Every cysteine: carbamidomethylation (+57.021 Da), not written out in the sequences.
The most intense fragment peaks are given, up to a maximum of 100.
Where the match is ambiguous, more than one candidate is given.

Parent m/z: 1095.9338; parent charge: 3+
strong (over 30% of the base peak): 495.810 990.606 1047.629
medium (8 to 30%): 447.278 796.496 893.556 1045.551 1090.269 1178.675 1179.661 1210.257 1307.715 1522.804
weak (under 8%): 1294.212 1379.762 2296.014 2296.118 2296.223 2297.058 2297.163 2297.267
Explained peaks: 796.496 y7; 893.556 y8; 447.278 y8++; 990.606 y9; 495.810 y9++; 1047.629 y10; 1178.675 y11; 1307.715 y12; 1294.212 y24++; 1522.804 y29++; 2296.223 b22; 1045.551 b20-H2O++; 1090.269 precursor-NH3+++
Ranked matches:
- QLSAEGILSLRPDVLVGTEEMGPPPVLAQIR (prob. 0.90)
Modifications: none; Molecular formula: C145H245N39O45S; Calculated mass: 3284.7802 Da; Protein match: Heme/hemin ABC transporter, periplasmic heme/hemin-binding protein (PP_4689, Q88DX9); Location: 74-104; Protein's organism: Pseudomonas putida

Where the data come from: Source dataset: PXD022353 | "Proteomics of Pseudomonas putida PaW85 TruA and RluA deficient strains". Organism of origin: Pseudomonas putida KT2440. Cleavage enzyme: trypsin. Acquisition instrument: LTQ Orbitrap XL.